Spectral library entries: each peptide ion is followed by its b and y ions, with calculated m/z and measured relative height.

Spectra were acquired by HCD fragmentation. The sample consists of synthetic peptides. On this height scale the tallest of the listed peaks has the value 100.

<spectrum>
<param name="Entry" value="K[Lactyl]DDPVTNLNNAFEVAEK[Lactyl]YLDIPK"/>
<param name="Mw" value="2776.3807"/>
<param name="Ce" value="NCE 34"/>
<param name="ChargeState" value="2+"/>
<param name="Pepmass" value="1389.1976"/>
<MZ>244.166 431.177 316.150 627.298 585.361 748.424 1148.620 955.473 472.277 147.113 948.540 1523.799 528.230 1247.688 357.250 728.346 1376.731 842.389 1708.879 1077.583 1594.836</MZ>
<ab>100 88 25 24 23 22 20 19 18 18 17 17 16 14 14 13 13 12 8 8 7</ab>
<ion>"y2" "b3" "b2" "b5" "y5" "y6" "y9" "b8" "y4" "y1" "y7" "y12" "b4" "y10" "y3" "b6" "y11" "b7" "y14" "y8" "y13"</ion>
</spectrum>

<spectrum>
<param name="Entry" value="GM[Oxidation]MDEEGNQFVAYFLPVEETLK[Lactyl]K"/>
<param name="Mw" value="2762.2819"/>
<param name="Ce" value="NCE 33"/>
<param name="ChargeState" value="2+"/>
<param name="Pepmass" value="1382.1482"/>
<MZ>1015.567 347.229 561.361 1128.651 1275.719 1438.783 1509.820 147.113 460.313 205.064 819.446 690.403</MZ>
<ab>100 40 34 32 26 25 19 17 14 14 13 12</ab>
<ion>"y8" "y2" "y4" "y9" "y10" "y11" "y12" "y1" "y3" "b2" "y6" "y5"</ion>
</spectrum>

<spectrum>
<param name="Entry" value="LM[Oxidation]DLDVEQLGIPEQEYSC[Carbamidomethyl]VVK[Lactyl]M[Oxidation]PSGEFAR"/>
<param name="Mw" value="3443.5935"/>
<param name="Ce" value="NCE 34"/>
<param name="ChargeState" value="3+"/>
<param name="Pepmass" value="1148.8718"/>
<MZ>763.373 175.119 1110.525 910.409 1209.593 376.154 604.265 960.434 393.224 703.333 246.156 579.289 666.321 1243.624 1469.719 1073.518 261.127 489.238 1130.540</MZ>
<ab>100 40 21 20 17 15 13 11 9 8 7 6 6 6 6 5 4 4 4</ab>
<ion>"y7" "y1" "y9" "y8" "y10" "b3" "b5" "b8" "y3" "b6" "y2" "y5" "y6" "b11" "b13" "b9" "b2" "b4" "b10"</ion>
</spectrum>

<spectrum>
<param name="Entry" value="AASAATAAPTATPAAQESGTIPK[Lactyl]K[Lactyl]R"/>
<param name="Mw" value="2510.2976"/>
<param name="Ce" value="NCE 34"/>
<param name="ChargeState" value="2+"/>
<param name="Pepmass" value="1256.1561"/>
<MZ>672.404 1526.817 1897.003 1627.865 1030.589 544.273 1358.727 1287.690 1799.950 615.310 372.188 473.235 175.119</MZ>
<ab>100 99 89 25 25 21 18 17 16 13 12 12 12</ab>
<ion>"y4" "y13" "y17" "y14" "y8" "b7" "y11" "y10" "y16" "b8" "b5" "b6" "y1"</ion>
</spectrum>

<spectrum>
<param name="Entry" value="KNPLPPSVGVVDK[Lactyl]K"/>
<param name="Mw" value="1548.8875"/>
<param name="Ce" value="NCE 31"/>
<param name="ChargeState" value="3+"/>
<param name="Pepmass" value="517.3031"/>
<MZ>147.113 717.414 561.324 417.248 347.229 453.282 660.393 550.335 734.420 903.515 462.256 549.314 833.488 816.483 445.758 281.166 275.671 711.404 367.713 170.603 1000.567 647.388 324.197</MZ>
<ab>100 60 57 55 50 47 26 24 23 16 14 9 7 6 6 6 6 5 5 4 3 2 1</ab>
<ion>"y1" "y6" "y4" "b8^2" "y2" "b4" "y5" "b5" "b7" "y8" "y3" "y10^2" "b8" "y7" "b9^2" "y4^2" "b5^2" "y13^2" "b7^2" "b3^2" "y9" "b6" "b6^2"</ion>
</spectrum>

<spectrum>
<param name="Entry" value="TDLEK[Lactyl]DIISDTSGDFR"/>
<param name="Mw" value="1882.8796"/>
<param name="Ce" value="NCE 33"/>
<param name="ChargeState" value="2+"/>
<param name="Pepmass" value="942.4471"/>
<MZ>322.187 884.374 997.458 682.315 330.166 1225.570 217.082 175.119 1110.543 797.342 774.352 459.209 1425.686 659.325 581.268 437.214 887.436</MZ>
<ab>100 98 79 53 44 37 30 27 25 23 22 18 10 9 8 6 5</ab>
<ion>"y2" "y8" "y9" "y6" "b3" "y11" "b2" "y1" "y10" "y7" "b6" "b4" "y12" "b5" "y5" "y3" "b7"</ion>
</spectrum>

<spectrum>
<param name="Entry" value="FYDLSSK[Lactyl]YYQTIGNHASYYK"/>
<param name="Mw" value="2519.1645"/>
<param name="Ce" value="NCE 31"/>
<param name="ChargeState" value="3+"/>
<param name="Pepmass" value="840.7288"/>
<MZ>426.166 939.432 311.139 1153.564 310.176 147.113 560.271 1444.686 1052.516 991.468 631.309 768.367 1281.622 473.239 539.250 904.436 947.952 1105.524 1106.005 722.846 1607.749 804.378 470.220 626.282 641.315 882.410 1048.010 577.285 913.430 1076.494 1187.537 620.282 684.311 980.957 237.123 384.687 441.709 734.835 1581.747 526.762 1981.929 1187.055 791.377 1024.473</MZ>
<ab>100 48 41 33 27 24 20 19 19 16 16 15 14 13 12 12 11 10 10 10 10 8 7 6 5 5 5 4 3 3 3 1 1 1 1 1 1 1 1 1 1 1 1 1</ab>
<ion>"b3" "y8" "b2" "y10" "y2" "y1" "y4" "y12" "y9" "y16^2" "y5" "y6" "y11" "y3" "b4" "y14^2" "y15^2" "y18^2" "b18^2" "y12^2" "y13" "y13^2" "y8^2" "b5" "y11^2" "y7" "y17^2" "y10^2" "b7" "b8" "b19^2" "b9^2" "b10^2" "b16^2" "y3^2" "y6^2" "y7^2" "b11^2" "b12" "y9^2" "y16" "y19^2" "b12^2" "b17^2"</ion>
</spectrum>

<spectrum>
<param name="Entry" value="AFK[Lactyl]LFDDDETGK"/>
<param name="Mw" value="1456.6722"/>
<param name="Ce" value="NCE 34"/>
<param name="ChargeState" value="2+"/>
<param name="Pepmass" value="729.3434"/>
<MZ>926.374 1039.458 419.229 779.305 305.182 1239.574 664.278 147.113 549.251 219.113 434.225 204.134 532.313 656.291</MZ>
<ab>100 84 80 34 29 20 20 16 16 13 13 12 6 4</ab>
<ion>"y8" "y9" "b3" "y7" "y3" "y10" "y6" "y1" "y5" "b2" "y4" "y2" "b4" "b11^2"</ion>
</spectrum>